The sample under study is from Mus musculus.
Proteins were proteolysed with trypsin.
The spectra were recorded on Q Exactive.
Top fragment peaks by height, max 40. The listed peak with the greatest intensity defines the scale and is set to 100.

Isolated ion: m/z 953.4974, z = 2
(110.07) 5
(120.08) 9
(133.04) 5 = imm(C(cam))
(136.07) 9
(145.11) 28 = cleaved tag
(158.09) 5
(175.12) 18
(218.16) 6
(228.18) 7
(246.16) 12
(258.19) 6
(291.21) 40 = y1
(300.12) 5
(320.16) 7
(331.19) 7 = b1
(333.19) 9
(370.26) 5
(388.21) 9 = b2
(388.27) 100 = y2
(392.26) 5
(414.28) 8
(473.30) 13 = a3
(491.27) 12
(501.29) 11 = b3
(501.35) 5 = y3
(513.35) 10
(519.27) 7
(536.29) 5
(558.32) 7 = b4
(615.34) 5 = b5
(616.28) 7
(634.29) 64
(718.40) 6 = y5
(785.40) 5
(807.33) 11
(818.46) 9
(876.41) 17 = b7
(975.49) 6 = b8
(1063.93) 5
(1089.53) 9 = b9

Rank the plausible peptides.
[iTRAQ4plex]-WGLGGTC[Carbamidomethyl]VNVGC[Carbamidomethyl]IPK[iTRAQ4plex] (confident, 99%)

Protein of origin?
Thioredoxin reductase 2, mitochondrial (Txnrd2, Q9JLT4), residues 80 to 94; number of other genes with the same peptide: 2.

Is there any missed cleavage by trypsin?
No missed cleavages.

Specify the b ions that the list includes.
b1, b2, b3, b4, b5, b7, b8 and b9.

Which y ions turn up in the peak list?
y1, y2, y3 and y5.